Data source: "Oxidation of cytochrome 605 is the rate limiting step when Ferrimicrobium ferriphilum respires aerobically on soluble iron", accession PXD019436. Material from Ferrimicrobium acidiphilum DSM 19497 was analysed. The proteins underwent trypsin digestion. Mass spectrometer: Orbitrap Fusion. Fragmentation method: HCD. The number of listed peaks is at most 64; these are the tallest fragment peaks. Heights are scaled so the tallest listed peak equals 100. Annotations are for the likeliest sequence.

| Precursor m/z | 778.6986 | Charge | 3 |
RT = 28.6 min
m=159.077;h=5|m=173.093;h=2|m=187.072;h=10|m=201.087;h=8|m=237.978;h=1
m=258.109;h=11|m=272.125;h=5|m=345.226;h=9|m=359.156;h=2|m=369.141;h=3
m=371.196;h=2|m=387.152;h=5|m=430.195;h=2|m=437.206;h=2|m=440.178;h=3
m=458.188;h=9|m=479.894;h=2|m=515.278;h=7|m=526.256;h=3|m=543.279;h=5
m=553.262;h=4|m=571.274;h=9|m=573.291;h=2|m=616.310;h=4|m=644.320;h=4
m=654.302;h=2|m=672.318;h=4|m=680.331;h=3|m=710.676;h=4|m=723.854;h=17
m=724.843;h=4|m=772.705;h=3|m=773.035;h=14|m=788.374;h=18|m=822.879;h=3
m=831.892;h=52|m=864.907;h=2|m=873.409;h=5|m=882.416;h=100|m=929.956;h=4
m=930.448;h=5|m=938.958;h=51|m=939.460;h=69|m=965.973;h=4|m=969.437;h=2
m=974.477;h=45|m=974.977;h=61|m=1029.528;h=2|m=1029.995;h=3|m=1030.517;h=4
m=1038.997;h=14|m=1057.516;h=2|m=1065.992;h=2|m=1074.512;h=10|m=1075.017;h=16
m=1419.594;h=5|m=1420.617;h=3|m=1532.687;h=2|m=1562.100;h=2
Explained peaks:
882.416,y17++
939.460,y18++ iso1
974.977,y19++ iso1
831.892,y16++
938.958,y18++
974.477,y19++
788.374,y15++
723.854,y14++
1075.017,y21++ iso1
1038.997,y20++
258.109,b3
187.072,b2
1074.512,y21++
345.226,y3
458.188,b5
571.274,b6
201.087,internal-EA
515.278,y10++
930.448,y18-NH3++
272.125,internal-AEA
873.409,y17-H2O++
387.152,b4
543.279,a6
159.077,a2
929.956,y18-H2O++
672.318,b7
616.310,y12++
553.262,b6-H2O
822.879,y16-H2O++
680.331,y13++
772.705,precursor-H2O+++
440.178,b5-H2O
1029.995,y20-H2O++
369.141,b4-H2O
359.156,a4
430.195,a5
173.093,internal-EA-CO
Proposed sequence: GEAEALTSESQSDAGGREVDLGR - 99%
Modified residues: none; Monoisotopic mass: 2333.0731 Da; Bonds covered: 12 of 22; From protein: Transcriptional regulator YqjI (yqjI, A0A0D8FT50); Organism: Ferrimicrobium acidiphilum; Stretches of unproven order: G1-E2, S12-D13, A14-D20, L21-R23